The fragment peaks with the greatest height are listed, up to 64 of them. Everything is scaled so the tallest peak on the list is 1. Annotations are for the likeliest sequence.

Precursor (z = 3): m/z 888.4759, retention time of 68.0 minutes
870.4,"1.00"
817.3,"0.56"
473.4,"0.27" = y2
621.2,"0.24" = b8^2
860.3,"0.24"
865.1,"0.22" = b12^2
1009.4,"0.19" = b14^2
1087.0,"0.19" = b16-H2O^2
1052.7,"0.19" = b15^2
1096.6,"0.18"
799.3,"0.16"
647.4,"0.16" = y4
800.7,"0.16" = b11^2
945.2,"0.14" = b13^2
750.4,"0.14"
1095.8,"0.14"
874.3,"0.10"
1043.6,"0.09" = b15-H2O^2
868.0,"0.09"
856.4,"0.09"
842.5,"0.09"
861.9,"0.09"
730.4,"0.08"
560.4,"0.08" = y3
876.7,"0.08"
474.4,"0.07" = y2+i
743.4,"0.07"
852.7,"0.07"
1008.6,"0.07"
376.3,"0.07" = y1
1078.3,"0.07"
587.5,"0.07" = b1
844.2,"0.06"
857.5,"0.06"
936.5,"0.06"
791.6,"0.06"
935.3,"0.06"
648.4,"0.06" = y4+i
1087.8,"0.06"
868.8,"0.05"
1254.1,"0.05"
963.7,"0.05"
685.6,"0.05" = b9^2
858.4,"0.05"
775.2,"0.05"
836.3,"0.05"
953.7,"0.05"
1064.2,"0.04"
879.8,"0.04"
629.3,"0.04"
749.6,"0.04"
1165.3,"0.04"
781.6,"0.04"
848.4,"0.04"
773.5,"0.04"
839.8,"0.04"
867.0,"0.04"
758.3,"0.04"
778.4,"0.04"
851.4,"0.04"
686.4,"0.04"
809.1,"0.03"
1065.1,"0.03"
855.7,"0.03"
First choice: [+229.1629]-K[+229.1629]PLSLAGDEETEC[+57.0215]QSSPK[+229.1629]
P(correct): 0.99
Not ruled out: none close
Formula: C105[13C]12H194N25[15N]3O39S; Precursor error: -1.3 ppm; Cleavages seen: 10 of 17; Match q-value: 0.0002; Source protein: tRNA 2'-phosphotransferase 1 (TRPT1, Q86TN4); Protein positions: 225-242; Measured neutral mass: 2662.406 Da; Order taken from the database: P2-D8, E10-T11

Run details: Taxonomy: Homo sapiens. The sample: run type: fraction series; material: hiPSC-derived pancreatic endocrine cells and adult pancreatic islets (mixed in TMT pool); extract: basic pH reversed-phase peptide fraction. Digestion was done with trypsin. The spectra come from Orbitrap Fusion, and fragmentation was by CID. Fragment masses are of low resolution, good to about 0.5 m/z.